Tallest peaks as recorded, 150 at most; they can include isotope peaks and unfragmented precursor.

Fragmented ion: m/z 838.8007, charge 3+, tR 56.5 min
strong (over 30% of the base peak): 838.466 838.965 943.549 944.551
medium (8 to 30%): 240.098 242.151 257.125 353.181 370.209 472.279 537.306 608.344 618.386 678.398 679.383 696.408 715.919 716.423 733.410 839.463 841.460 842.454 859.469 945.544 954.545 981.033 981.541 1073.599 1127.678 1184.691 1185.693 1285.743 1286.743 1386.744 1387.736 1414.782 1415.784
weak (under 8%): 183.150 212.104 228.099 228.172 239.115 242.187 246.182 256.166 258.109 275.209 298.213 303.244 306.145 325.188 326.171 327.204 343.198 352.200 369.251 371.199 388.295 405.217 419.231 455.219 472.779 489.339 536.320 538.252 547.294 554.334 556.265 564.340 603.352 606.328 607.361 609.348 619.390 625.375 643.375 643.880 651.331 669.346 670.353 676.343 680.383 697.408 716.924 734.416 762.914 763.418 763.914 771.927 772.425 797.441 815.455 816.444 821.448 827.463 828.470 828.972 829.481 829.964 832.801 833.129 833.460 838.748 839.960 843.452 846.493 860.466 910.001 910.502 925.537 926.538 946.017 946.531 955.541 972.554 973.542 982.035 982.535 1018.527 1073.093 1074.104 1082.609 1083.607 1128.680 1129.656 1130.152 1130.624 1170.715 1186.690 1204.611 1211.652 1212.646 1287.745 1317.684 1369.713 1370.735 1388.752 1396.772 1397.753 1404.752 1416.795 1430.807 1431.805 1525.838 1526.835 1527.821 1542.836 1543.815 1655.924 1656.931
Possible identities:
#1 QQIK(prop)AAYLQETGK(prop)PLDETLKK [90%]
Modifications: propionylation on K4 and propionylation on K13 | Formula: C113H188N28O36 | Calculated monoisotopic mass: 2513.3741 Da | Error: +2.5 ppm | Backbone bonds with an ion: 18 of 20 | Measured neutral mass: 2513.380 Da
Peak labels:
y_2 275.209
y_3 388.295
y_4 489.339
y_5 618.386
y_6 733.410
y_7 846.493
y_8 943.549
y_8 2+ 472.279
y_9 1127.678
y_9 2+ 564.340
y_10 1184.691
y_11 1285.743
y_11 2+ 643.375
y_12 1414.782
y_13 1542.836
y_13 2+ 771.927
y_14 1655.924
y_14 2+ 828.470
y_15 2+ 910.001
y_17 2+ 981.033
y_18 2+ 1073.093
y_19 2+ 1129.656
b_2 257.125
b_3 370.209
b_4 554.334
b_5 625.375
b_6 696.408
b_7 859.469
b_8 972.554
y_8-H2O 925.537
y_12-H2O 1396.772
y_12-NH3 1397.753
y_13-NH3 1525.838
y_13-H2O 2+ 762.914
y_13-NH3 2+ 763.418
b_2-H2O 239.115
b_2-NH3 240.098
b_3-H2O 352.200
b_3-NH3 353.181
b_4-H2O 536.320
b_4-NH3 537.306
b_5-H2O 607.361
b_5-NH3 608.344
b_6-H2O 678.398
b_6-NH3 679.383
b_7-H2O 841.460
b_8-H2O 954.545
b_9-H2O 1082.609
b_10-H2O 1211.652
b_10-NH3 1212.646
b_10-H2O 2+ 606.328
b_12-H2O 1369.713
prec-H2O 3+ 832.801
int K(prop)A-CO 228.172
int QI 242.151
int LK 242.187
int K(prop)A 256.166
int QE 258.109
int IK(prop) 298.213
int AAY 306.145
int TGK(prop)-H2O 325.188
int PLD 326.171
int K(prop)AA 327.204
int TGK(prop) 343.198
int IK(prop)A 369.251
int YLQ 405.217
int AAYL 419.231
int PLDE 455.219
int PLDET 556.265
int PLDETL 669.346
y_8 2+ iso1 472.779
b_5-NH3 iso1 609.348
y_5 iso1 619.390
y_11 2+ iso1 643.880
int PLDETL iso1 670.353
b_6-NH3 iso1 680.383
b_6 iso1 697.408
y_6 iso1 734.416
y_13-NH3 2+ iso1 763.914
y_13 2+ iso1 772.425
y_14 2+ iso1 828.972
y_14 2+ iso2 829.481
prec-H2O 3+ iso1 833.129
prec-H2O 3+ iso2 833.460
b_7 iso1 860.466
y_15 2+ iso1 910.502
y_8-H2O iso1 926.538
y_8 iso1 944.551
b_8-H2O iso1 955.541
y_17 2+ iso1 981.541
y_17 2+ iso2 982.035
y_17 2+ iso3 982.535
y_18 2+ iso1 1073.599
y_18 2+ iso2 1074.104
b_9-H2O iso1 1083.607
y_9 iso1 1128.680
y_19 2+ iso1 1130.152
y_10 iso1 1185.693
y_10 iso2 1186.690
y_11 iso1 1286.743
y_11 iso2 1287.745
y_12 iso1 1415.784
y_12 iso2 1416.795
y_13-NH3 iso1 1526.835
y_14 iso1 1656.931

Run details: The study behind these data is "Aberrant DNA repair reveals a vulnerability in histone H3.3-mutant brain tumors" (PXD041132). Taxon: Homo sapiens. Recorded for this sample: strain: U2OS; material: cells (histone gel bands from total extract). Peptides were produced with trypsin as the protease. Precursors were fragmented using HCD; instrument: Q Exactive HF.